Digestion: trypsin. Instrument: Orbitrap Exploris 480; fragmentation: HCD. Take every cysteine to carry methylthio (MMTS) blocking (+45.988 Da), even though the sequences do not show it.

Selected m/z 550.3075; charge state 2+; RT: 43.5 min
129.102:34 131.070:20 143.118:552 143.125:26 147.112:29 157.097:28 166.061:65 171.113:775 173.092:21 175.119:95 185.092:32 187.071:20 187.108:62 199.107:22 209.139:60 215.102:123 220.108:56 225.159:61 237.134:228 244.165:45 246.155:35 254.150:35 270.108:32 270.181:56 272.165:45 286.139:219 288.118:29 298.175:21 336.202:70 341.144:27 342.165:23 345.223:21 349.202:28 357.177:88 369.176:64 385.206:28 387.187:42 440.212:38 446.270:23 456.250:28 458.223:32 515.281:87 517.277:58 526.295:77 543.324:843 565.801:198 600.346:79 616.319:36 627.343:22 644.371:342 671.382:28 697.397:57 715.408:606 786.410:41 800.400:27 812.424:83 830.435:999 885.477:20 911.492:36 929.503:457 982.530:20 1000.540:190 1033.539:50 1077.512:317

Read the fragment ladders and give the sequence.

In neutral form, the 2+ precursor at m/z 550.3075 has a mass of 1098.600 Da.

y series, reading in from the C-terminus, initial value water plus a proton (19.018):
y1 175.119: +156.101 = R
y2 246.155: +71.036 = A
y3 345.223: +99.068 = V
y4 446.270: +101.047 = T
y5 543.324: +97.054 = P
y6 644.371: +101.047 = T
y7 715.408: +71.037 = A
y8 830.435: +115.027 = D
y9 929.503: +99.068 = V
y10 1000.540: +71.037 = A
Gap between the last y ion and the whole peptide (MH+): 99.07 = V

From the N-terminus, the b series, with one proton (1.007) as its origin:
b2 171.113: +170.106 = a gap that fits A + V, or G + L/I (order open)
b3 270.181: +99.068 = V
b4 385.206: +115.025 = D

VAVDATPTVAR is the matched peptide, and its calculated mass is 1098.603 Da.

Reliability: high
Ion assignments:
* 175.119 = y1
* 246.155 = y2
* 345.223 = y3
* 446.270 = y4
* 543.324 = y5
* 272.165 = y5(2+)
* 644.371 = y6
* 715.408 = y7
* 830.435 = y8
* 929.503 = y9
* 1000.540 = y10
* 171.113 = b2
* 270.181 = b3
* 385.206 = b4
* 526.295 = y5-NH3
* 627.343 = y6-NH3
* 697.397 = y7-H2O
* 349.202 = y7-H2O(2+)
* 812.424 = y8-H2O
* 911.492 = y9-H2O
* 982.530 = y10-H2O
* 143.118 = a2
* 173.092 = AT internal
* 187.071 = DA internal
* 187.108 = VD-CO internal
* 199.107 = TP internal
* 215.102 = VD internal
* 270.108 = DAT-H2O internal
* 286.139 = AVD internal
* 288.118 = DAT internal
* 298.175 = PTV internal
* 357.177 = AVDA internal
* 387.187 = VDAT internal